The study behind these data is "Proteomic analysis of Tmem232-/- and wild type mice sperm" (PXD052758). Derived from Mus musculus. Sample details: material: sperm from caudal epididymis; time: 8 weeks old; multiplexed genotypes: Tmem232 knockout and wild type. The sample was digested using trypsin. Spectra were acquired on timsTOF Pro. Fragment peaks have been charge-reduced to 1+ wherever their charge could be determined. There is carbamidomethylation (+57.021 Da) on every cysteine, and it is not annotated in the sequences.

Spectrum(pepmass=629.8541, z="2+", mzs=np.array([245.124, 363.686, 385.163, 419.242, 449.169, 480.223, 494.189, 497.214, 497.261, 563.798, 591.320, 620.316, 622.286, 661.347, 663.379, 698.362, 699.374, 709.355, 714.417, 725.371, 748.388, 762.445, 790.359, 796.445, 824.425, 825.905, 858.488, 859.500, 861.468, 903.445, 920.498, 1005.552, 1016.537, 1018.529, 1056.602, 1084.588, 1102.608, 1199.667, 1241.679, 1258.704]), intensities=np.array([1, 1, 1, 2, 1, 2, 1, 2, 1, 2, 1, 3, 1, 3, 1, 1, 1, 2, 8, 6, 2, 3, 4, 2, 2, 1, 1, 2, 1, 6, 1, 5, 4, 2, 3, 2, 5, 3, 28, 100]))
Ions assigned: y5 663.379; y6 +V 762.445; y8 +GW 1005.552; y9 +P 1102.608; b4 497.261; b6 +VE 725.371; b7 +V 824.425; b9 +FI 1084.588; a7 796.445; a9 1056.602; prec 1258.704
Peptide: RPGWVEVFIR (confidence 90%)
Mods: none | Error: -3.6 ppm | Matched intensity: 59% | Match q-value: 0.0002 | Protein: Mitochondrial antiviral-signaling protein (Mavs, Q8VCF0) | Position in protein: 65-74 | Taxon: Mus musculus | Stretches of unproven order: G3-W4, F8-I9